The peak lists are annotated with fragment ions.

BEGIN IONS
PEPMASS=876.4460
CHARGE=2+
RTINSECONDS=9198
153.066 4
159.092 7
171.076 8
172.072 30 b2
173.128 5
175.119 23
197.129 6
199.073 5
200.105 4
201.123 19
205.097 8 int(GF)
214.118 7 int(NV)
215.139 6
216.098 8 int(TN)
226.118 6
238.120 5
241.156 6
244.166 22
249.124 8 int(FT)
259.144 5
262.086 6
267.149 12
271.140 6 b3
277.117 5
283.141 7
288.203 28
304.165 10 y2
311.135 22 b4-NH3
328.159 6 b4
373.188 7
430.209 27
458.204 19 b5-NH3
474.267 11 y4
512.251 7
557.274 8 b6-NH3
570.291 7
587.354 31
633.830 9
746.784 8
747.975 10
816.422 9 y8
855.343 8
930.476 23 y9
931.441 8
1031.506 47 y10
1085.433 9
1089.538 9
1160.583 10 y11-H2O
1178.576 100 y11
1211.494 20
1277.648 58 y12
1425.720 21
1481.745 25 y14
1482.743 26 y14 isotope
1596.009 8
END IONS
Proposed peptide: GNVGFVFTNGDLGAVRE
Estimated confidence: fairly confident, 90%
Calculated monoisotopic mass: 1750.8638 Da
Mass error: +7.8 ppm
Explained intensity: 54%
Cleavages seen: 10 of 16
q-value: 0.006
Peptide ends: one end was not made by the enzyme
Residues whose order the peaks leave open: G1-N2, G10-G13, A14-V15, R16-E17

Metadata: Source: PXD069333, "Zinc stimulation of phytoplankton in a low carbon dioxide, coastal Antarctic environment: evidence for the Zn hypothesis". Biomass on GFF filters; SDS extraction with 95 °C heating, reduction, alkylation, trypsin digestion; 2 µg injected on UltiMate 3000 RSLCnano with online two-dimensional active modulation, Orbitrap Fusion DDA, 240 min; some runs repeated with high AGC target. The sample: organism: marine phytoplankton community (marine metagenome); material: seawater particulate biomass on GFF filter; setting: coastal Antarctic surface ocean, shipboard incubation; treatment: unamended control. Digestion protease: trypsin. The measurements were made on Orbitrap Fusion.